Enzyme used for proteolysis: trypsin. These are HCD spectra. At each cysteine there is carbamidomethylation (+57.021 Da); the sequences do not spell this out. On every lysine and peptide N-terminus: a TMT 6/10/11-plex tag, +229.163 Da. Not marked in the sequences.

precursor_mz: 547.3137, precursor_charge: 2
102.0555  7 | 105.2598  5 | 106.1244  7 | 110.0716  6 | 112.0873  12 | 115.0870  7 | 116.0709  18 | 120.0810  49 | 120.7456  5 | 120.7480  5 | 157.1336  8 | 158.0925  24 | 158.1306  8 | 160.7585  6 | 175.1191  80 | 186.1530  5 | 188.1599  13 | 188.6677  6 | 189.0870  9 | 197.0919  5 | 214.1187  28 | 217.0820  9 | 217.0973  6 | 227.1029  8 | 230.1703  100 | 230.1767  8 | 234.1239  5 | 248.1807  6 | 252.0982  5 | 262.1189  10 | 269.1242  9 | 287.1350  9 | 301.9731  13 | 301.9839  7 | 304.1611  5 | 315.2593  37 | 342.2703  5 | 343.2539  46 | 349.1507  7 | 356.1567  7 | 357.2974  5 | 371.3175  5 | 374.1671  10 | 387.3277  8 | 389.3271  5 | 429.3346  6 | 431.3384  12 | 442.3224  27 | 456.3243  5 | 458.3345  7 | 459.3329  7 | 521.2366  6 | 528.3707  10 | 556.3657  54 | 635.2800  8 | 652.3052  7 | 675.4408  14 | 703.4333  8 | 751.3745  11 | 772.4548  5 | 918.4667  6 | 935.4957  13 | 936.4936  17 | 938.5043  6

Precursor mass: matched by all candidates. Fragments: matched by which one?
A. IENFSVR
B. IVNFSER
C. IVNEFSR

B; IVNFSER. Number of matched b and y ions: 3 for A, 8 for B and 6 for C.

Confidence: very likely
Explained peaks: {"102.0555": "imm E", "112.0873": "imm R-NH3", "120.0810": "imm F", "158.0925": "y1-NH3", "175.1191": "y1", "189.0870": "int SE-CO", "214.1187": "int VN", "217.0820": "int SE", "230.1703": "intact tag", "234.1239": "int NF-CO", "262.1189": "int NF", "287.1350": "y2-NH3", "304.1611": "y2", "315.2593": "a1", "343.2539": "b1", "349.1507": "int NFS", "374.1671": "y3-NH3", "442.3224": "b2", "521.2366": "y4-NH3", "528.3707": "a3", "556.3657": "b3", "635.2800": "y5-NH3", "652.3052": "y5", "675.4408": "a4", "703.4333": "b4", "751.3745": "y6", "772.4548": "b5-H2O"}